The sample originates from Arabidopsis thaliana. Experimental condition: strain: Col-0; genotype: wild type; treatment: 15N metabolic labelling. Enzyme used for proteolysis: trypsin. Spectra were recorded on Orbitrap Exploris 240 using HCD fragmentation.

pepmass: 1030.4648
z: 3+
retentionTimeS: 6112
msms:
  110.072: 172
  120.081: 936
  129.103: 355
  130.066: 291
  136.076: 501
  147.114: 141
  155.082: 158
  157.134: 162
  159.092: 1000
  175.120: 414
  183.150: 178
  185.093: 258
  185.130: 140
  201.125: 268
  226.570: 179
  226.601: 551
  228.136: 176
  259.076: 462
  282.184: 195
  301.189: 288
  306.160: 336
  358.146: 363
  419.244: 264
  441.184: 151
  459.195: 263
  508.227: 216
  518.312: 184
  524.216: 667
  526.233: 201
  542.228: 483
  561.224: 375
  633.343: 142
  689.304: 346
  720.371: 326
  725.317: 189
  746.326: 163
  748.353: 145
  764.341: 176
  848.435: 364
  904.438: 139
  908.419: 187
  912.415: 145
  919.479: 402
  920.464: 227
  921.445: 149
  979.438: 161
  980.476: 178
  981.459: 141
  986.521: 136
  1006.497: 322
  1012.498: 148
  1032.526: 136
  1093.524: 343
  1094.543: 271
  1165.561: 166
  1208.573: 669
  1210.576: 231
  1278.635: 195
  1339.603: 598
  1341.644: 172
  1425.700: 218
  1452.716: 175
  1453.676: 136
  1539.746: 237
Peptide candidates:
1) [-17.0265]-QM[+15.9949]VTTFGMSDIGPWSLMDSSAQSDVIMR	very strong
Formula: C131H205N33O45S4; Theoretical neutral mass: 3088.3650 Da; Precursor error: +2.4 ppm; Intensity explained: 51%; Cleavages seen: 16 of 27; Measured neutral mass: 3088.373 Da
Identified fragments: 159.092 immonium W, 120.081 immonium F, 1208.573 y11, 1339.603 y12, 542.228 b5-H2O, 259.076 b2, 175.120 y1, 919.479 y8, 848.435 y7, 358.146 b3, 689.304 b6-H2O, 1093.524 y10, 306.160 y2, 720.371 y6, 1006.497 y9, 201.125 int VT, 419.244 y3, 459.195 b4, 518.312 y4, 764.341 b7, 746.326 b7-H2O, 155.082 int GP, 441.184 b4-H2O, 633.343 y5